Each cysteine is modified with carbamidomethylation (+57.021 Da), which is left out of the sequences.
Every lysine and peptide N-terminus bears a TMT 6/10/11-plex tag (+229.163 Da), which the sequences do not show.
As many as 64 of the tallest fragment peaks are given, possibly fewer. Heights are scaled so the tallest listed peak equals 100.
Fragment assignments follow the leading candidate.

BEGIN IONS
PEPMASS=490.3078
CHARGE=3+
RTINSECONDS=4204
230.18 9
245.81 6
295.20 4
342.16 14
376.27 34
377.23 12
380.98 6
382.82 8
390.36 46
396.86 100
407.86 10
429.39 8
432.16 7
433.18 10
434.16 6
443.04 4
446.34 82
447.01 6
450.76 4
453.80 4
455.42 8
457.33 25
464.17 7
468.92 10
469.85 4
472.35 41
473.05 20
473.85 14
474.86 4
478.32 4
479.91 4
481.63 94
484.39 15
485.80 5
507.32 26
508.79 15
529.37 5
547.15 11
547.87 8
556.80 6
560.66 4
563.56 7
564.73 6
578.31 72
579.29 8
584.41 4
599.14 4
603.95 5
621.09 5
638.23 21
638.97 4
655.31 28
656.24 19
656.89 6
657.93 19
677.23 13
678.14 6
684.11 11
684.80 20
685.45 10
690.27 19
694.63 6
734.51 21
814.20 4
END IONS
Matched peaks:
| m/z | ion |
|---|---|
| 376.27 | y1 +K |
| 507.32 | y2 +M |
| 578.31 | y3 +A |
| 407.86 | y5²⁺ +HV |
| 390.36 | y9³⁺ |
| 584.41 | b4 |
| 655.31 | b5 +A |
| 396.86 | b6²⁺ +H |
| 446.34 | b7²⁺ +V |
| 481.63 | b8²⁺ +A |
| 547.15 | b9²⁺ +M |
| 484.39 | parent-H2O³⁺ |
| 377.23 | y1 isotope |
| 579.29 | y3 isotope |
Interpretation: AIGLAHVAMK (high)
Formula: C61[13C]8H119N15[15N]2O15S
Matched intensity: 53%
Bond coverage: 7 of 9
Stretches of unproven order: I2-L4

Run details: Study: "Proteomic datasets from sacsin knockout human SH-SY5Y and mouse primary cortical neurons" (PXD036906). The sample under study is from Mus musculus. Digestion protease: trypsin. Fragmentation: CID. Low-resolution MS/MS; allow 0.5 m/z on fragment masses.